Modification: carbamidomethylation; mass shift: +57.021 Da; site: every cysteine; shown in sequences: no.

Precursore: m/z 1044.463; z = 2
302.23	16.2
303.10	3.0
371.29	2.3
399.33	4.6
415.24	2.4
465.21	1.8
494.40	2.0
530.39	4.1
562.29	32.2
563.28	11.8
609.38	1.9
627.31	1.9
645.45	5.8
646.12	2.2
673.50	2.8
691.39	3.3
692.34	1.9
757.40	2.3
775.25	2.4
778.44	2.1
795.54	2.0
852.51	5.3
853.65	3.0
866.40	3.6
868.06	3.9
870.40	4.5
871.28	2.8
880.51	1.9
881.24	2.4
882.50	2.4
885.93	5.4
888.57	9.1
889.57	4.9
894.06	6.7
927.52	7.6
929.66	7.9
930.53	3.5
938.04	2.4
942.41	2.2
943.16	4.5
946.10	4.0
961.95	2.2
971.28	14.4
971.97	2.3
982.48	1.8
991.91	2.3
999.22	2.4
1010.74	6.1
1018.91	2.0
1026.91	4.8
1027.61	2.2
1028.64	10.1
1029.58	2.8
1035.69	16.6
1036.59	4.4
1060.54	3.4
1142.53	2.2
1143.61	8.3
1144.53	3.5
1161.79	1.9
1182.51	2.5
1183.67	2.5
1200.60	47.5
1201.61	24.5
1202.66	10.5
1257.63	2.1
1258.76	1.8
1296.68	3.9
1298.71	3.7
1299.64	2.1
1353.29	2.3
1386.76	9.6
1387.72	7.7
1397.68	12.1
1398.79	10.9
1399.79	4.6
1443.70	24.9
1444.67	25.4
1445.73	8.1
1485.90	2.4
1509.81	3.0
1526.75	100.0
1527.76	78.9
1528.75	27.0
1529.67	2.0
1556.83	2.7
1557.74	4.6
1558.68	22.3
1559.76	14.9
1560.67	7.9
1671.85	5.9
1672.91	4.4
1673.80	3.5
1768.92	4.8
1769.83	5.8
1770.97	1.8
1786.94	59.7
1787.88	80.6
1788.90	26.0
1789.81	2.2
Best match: TESVIDGWGDTHVEPYPGE, probability 99%
Mods: none; Elemental formula: C92H130N22O34; Calculated monoisotopic mass: 2086.9120 Da; Backbone bonds with an ion: 14 of 18
Ions assigned:
| m/z | ion |
|---|---|
| 302.23 | y(3) |
| 399.33 | b(4)-H2O |
| 465.21 | y(4) |
| 530.39 | b(5) |
| 562.29 | y(5) |
| 563.28 | y(5) iso1 |
| 627.31 | b(6)-H2O |
| 645.45 | b(6) |
| 691.39 | y(6) |
| 692.34 | y(6) iso1 |
| 870.40 | b(8)-H2O |
| 871.28 | b(8)-H2O iso1 |
| 888.57 | b(8) |
| 889.57 | b(8) iso1 |
| 929.66 | y(17)^2 |
| 971.28 | b(18)^2 |
| 1028.64 | y(9) |
| 1029.58 | y(9) iso1 |
| 1035.69 | parent-H2O^2 |
| 1060.54 | b(10) |
| 1143.61 | y(10) |
| 1144.53 | y(10) iso1 |
| 1182.51 | y(11)-H2O |
| 1200.60 | y(11) |
| 1201.61 | y(11) iso1 |
| 1298.71 | b(12) |
| 1299.64 | b(12) iso1 |
| 1386.76 | y(12) |
| 1387.72 | y(12) iso1 |
| 1397.68 | b(13) |
| 1398.79 | b(13) iso1 |
| 1443.70 | y(13) |
| 1444.67 | y(13) iso1 |
| 1526.75 | b(14) |
| 1527.76 | b(14) iso1 |
| 1558.68 | y(14) |
| 1559.76 | y(14) iso1 |
| 1671.85 | y(15) |
| 1672.91 | y(15) iso1 |
| 1768.92 | b(16)-H2O |
| 1786.94 | b(16) |
| 1787.88 | b(16) iso1 |

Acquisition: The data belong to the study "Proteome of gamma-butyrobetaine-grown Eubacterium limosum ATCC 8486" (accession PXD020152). The biological source of the sample is Eubacterium limosum. Recorded for this sample: strain: ATCC 8486; genome: CP019962.1; material: cells; treatment: gamma-butyrobetaine as growth substrate; dose: 50 mM; medium: defined anaerobic low salt medium. For digestion, trypsin was used. The peptides were measured on Orbitrap Fusion. Fragment m/z values are accurate only to about 0.5.